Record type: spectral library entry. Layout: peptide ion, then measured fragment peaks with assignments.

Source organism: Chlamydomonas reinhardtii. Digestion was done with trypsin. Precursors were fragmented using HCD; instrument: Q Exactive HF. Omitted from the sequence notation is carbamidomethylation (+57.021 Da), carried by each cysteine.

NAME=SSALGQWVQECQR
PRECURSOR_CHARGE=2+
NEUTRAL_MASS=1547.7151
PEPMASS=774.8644
No.  mass/charge  rel. int.  annotation
1  173.1285  100
2  228.0976  78  b3-H2O
3  1190.5403  53  y9
4  246.1084  51  b3
5  1005.4543  48  y7
6  720.3091  47  y5
7  819.3785  44  y6
8  847.4345  43
9  201.1236  34
10  1033.5150  30
11  147.1013  25
12  463.2084  19  y3
13  157.0608  19  b2-H2O
14  1104.5465  17
15  477.2687  17
16  592.2501  17  y4
17  159.0915  16  immonium W
18  175.1192  16  y1
19  1349.6593  14
20  548.3032  13
21  481.2399  13
22  1192.5269  12
23  101.0713  11  immonium Q
24  410.2025  11
25  258.1453  10
26  145.0495  10
27  499.2487  10
28  376.2180  10
29  1350.6309  10
30  299.1344  9
31  186.0869  9  int. GQ
32  1173.5006  9  y9-NH3
33  1205.5865  9
34  129.1024  8
35  331.1964  8
36  291.1429  8
37  1133.5032  8
38  299.1708  8  int. LGQ
39  515.3530  8
40  401.1825  8  y6-H2O(2+)
41  147.1128  8
42  1134.5271  7
43  398.2019  7  b5-H2O
44  530.3370  7
45  219.0857  7
46  630.2872  6
47  1105.5310  6
48  157.1335  6
49  163.0602  6
50  417.2517  6
51  183.0778  6
52  246.1803  6
53  541.2469  6
54  183.0639  6
55  372.1638  6  int. GQW
56  730.3519  6  b7
57  1303.6050  5
58  234.1442  5
59  240.1336  5
60  526.2595  5  b6-H2O
61  131.0703  5
62  679.3338  5
63  288.2020  5
64  388.7043  5
P(correct): 99%

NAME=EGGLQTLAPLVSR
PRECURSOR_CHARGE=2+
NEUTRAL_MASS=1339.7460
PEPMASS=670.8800
No.  mass/charge  rel. int.  annotation
1  856.5250  100  y8
2  571.3571  95  y5
3  642.3934  94  y6
4  1032.5476  93
5  845.4625  92
6  755.4770  66  y7
7  244.0928  52  b3
8  984.5837  50  y9
9  199.1076  48
10  311.1723  46
11  369.2231  38
12  171.1128  38
13  175.1189  34  y1
14  836.4249  32
15  181.0970  31
16  596.3514  31
17  521.2719  29
18  198.0875  28
19  169.1334  27
20  1072.5905  26
21  329.1825  25
22  262.1515  23  y2
23  197.1285  22
24  201.0870  20
25  129.1023  20
26  159.0916  19
27  967.5679  19
28  110.0716  18
29  272.1238  18
30  339.1653  17  b4-H2O
31  228.1338  17  int. GGL
32  212.1026  17
33  211.1439  17
34  101.0715  16  immonium Q
35  312.1932  16
36  1145.6375  16
37  352.1983  16
38  169.0610  16  b2-H2O
39  294.1810  16
40  143.1178  15
41  357.1817  14
42  550.2606  14
43  480.2562  14
44  568.2729  14  b6-H2O
45  227.1023  14
46  935.4953  14
47  183.1493  13
48  516.7789  13
49  470.2723  13
50  243.1463  13
51  356.1932  13  int. GGLQ
52  667.3891  13
53  483.7897  13  y9-H2O(2+)
54  632.3625  13
55  155.0814  12
56  120.0809  12
57  173.0921  12
58  136.0760  12
59  147.1013  12
60  242.1502  11
61  423.2369  11
62  966.5798  11  y9-H2O
63  636.3086  11
64  738.4274  11
P(correct): 99%

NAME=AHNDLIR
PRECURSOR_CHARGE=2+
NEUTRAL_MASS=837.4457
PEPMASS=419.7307
No.  mass/charge  rel. int.  annotation
1  630.3568  100  y5
2  209.1034  88  b2
3  110.0716  81  immonium H
4  175.1191  62  y1
5  384.2118  61  y6(2+)
6  192.0767  43
7  181.1084  42  a2
8  401.2872  35  y3
9  166.0613  26
10  129.1024  25
11  516.3138  21  y4
12  136.0868  20
13  613.3310  17  y5-NH3
14  157.0609  17
15  147.1013  14
16  343.1611  13  int. NDL
17  120.0810  12
18  402.2098  11
19  147.1127  10
20  203.0661  10
21  158.0922  9  y1-NH3
22  113.0712  9
23  375.6990  9  y6-NH3(2+)
24  130.0866  9
25  175.0717  9
26  271.1767  8  y2-NH3
27  636.3339  7
28  310.1751  7
29  164.0820  7
30  138.0661  7
31  230.0771  7  int. ND
32  169.0968  6
33  568.3165  6
34  115.0870  6
35  200.1031  6
36  478.2657  5
37  252.1094  5  int. HN
38  157.1334  5
39  313.1870  5
40  143.0813  5
41  535.2882  5
42  115.0503  5
43  288.2020  5  y2
44  315.2019  4
45  116.0706  4
46  136.0756  4
47  438.1731  4  b4
48  226.1187  4
49  323.1445  4  b3
50  641.3260  4
51  596.3012  4
52  231.1124  4
53  639.3540  4
54  389.6981  4
55  411.2162  4  parent-NH3(2+)
56  141.1020  4
57  131.0815  4
58  112.0870  3  immonium R-NH3
59  767.4114  3  y6
60  149.0229  3
61  230.1267  3
62  272.1715  3
63  479.2627  3
64  234.1445  3
P(correct): 99%